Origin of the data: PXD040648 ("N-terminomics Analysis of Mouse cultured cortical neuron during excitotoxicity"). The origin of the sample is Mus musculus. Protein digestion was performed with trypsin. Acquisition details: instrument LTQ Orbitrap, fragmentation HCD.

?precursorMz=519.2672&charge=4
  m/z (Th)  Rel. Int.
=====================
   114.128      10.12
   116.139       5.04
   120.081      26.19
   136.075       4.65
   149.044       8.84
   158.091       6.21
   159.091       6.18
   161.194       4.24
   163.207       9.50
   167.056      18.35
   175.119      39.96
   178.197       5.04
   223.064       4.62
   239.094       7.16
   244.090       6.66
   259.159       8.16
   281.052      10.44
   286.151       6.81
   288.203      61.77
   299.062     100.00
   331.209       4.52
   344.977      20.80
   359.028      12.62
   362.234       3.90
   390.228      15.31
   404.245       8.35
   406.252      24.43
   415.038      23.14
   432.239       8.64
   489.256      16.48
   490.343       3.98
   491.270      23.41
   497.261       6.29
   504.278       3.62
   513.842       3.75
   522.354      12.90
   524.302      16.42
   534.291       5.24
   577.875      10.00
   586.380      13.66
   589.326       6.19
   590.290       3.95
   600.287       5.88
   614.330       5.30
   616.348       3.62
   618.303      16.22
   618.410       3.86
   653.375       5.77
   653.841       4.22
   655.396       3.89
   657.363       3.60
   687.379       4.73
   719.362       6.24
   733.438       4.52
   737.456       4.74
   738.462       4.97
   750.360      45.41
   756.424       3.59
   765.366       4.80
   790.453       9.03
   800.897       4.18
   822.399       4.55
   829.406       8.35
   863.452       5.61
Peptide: [Dimethyl]-IGAFGYMEC[Carbamidomethyl]SAK[Dimethyl]TK[Dimethyl]DGVR
Assignment confidence: about even
Alternatives: -
Measured neutral mass: 2073.040 Da
Explained peaks: 175.119 (y1+); 331.209 (y3+); 589.326 (y10++); 653.841 (y11++); 719.362 (y12++); 800.897 (y13++); 829.406 (y14++); 158.091 (y1-NH3+); 750.360 (b7-H2O+); 114.128 (a1+); 120.081 (immonium F); 136.075 (immonium Y)